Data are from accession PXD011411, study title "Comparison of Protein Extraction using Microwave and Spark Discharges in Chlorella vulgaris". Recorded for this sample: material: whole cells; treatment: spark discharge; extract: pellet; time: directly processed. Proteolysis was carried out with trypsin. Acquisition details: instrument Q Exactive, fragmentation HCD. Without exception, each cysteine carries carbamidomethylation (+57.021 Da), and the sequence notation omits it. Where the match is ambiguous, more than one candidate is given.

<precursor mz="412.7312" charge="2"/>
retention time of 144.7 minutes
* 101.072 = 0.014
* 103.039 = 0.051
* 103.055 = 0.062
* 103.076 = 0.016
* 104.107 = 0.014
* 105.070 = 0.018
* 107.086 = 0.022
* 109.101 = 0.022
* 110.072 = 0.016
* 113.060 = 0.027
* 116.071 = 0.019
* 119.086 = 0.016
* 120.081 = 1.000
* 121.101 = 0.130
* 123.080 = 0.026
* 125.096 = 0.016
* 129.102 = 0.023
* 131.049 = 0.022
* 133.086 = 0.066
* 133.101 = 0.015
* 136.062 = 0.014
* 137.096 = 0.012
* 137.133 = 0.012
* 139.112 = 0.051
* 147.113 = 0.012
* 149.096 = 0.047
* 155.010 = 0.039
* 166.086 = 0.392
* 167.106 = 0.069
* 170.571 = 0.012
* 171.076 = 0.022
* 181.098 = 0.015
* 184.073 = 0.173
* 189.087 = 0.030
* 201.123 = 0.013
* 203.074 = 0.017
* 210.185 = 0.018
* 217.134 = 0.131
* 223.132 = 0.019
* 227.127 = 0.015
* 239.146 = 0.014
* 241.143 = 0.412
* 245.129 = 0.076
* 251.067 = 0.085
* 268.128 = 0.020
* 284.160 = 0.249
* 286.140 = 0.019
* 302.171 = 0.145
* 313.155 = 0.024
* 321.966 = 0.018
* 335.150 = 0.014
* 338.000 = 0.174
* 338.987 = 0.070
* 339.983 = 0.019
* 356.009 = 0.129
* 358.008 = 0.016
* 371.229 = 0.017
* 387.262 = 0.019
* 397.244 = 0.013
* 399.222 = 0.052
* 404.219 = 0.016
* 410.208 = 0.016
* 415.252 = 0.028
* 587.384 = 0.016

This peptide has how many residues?
Length: 7 residues.

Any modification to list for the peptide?
The answer is no.

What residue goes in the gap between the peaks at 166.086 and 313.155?
With a residue mass of 147.068, phenylalanine (F) matches the gap of 147.069.

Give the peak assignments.
166.09 y1 +F; 313.16 y2 +F; 410.21 y3 +P; 189.09 b2 +TS; 302.17 b3 +L; 415.25 b4 +L; 171.08 b2-H2O; 284.16 b3-H2O; 397.24 b4-H2O; 387.26 a4; 404.22 prec-NH3++; 201.12 SL internal; 217.13 PF-CO internal; 245.13 PF internal; 120.08 imm. F

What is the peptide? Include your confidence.
TSLLPFF
Certainty: 0.90